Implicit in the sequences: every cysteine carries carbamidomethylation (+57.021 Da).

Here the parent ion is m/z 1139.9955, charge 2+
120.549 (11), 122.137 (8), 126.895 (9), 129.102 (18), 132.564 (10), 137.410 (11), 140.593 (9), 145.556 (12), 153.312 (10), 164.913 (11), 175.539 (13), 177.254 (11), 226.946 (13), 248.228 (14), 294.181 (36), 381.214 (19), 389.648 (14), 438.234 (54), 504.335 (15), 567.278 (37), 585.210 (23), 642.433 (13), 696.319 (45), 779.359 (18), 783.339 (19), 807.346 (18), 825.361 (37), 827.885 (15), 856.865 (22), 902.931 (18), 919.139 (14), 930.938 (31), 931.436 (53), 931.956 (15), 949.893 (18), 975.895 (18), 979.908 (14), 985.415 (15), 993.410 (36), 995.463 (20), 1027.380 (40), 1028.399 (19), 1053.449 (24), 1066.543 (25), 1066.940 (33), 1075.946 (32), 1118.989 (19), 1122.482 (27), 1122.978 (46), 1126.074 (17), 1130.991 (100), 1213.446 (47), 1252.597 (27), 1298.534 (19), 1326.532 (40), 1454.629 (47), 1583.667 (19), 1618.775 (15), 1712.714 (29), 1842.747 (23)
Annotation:
m/z 294.181: y2 +FK
m/z 381.214: y3 +S
m/z 438.234: y4 +G
m/z 567.278: y5 +E
m/z 696.319: y6 +E
m/z 825.361: y7 +E
m/z 1066.543: y9 +LK
m/z 1252.597: y11 +GE
m/z 930.938: y16 2+
m/z 995.463: y17 2+ +E
m/z 1027.380: b8
m/z 1213.446: b10 +GE
m/z 1326.532: b11 +L
m/z 1454.629: b12 +K
m/z 1583.667: b13 +E
m/z 1712.714: b14 +E
m/z 856.865: b14 2+
m/z 949.893: b16 2+ +EG
m/z 993.410: b17 2+ +S
m/z 1066.940: b18 2+ +F
m/z 129.102: y1-H2O
m/z 807.346: y7-H2O
m/z 783.339: b13-H2O 2+
m/z 1298.534: a11
m/z 1130.991: parent-H2O 2+
m/z 931.436: y16 2+ isotope
ID: CEEGHREEGELKEEEGSFK
Match probability: 99%
Molecular formula: C93H143N27O38S | Precursor neutral mass: 2277.976 Da | Order not shown by the fragments: C1-E2, G4-E8, G9-E10

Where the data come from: Sample source (organism): Prevotella intermedia ATCC 25611 = DSM 20706. Experimental condition: strain: ATCC 25611. For digestion, trypsin was used. Instrument = Orbitrap Fusion Lumos.